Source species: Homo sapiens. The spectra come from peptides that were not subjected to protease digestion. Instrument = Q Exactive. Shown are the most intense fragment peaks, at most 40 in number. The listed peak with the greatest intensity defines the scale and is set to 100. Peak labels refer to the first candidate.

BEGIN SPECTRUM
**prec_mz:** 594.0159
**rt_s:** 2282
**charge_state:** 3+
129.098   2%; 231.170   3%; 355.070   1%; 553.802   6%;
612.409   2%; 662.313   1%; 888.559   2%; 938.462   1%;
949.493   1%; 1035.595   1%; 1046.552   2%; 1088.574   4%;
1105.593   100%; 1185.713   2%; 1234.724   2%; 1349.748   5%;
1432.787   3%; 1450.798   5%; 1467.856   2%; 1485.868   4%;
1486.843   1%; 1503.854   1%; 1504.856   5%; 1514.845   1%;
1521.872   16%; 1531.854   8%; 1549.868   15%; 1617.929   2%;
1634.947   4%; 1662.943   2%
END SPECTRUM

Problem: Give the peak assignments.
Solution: {"y2 +IV": 231.170, "b5": 612.409, "b7 +YI": 888.559, "b8 +M[+15.9949]": 1035.595, "b10 +KA": 1234.724, "b11 +D": 1349.748, "b12 +T": 1450.798, "b13 +V": 1549.868, "b14 +I": 1662.943, "b12-H2O": 1432.787, "b13-CH4SO": 1485.868, "b13-H2O": 1531.854, "a13": 1521.872, "a14": 1634.947}

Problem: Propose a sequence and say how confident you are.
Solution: KIEKIYIM[+15.9949]KADTVIV
Conf.: 99%

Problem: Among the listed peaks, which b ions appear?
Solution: b5, b7, b8, b10, b11, b12, b13 and b14.

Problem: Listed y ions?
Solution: y2.

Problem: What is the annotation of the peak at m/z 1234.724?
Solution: The ion observed at m/z 1234.724 is b10. It represents the first 10 residues (KIEKIYIMKA), charge 1+.

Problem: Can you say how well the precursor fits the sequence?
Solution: The expected m/z is 594.0145, making the error +2.4 ppm.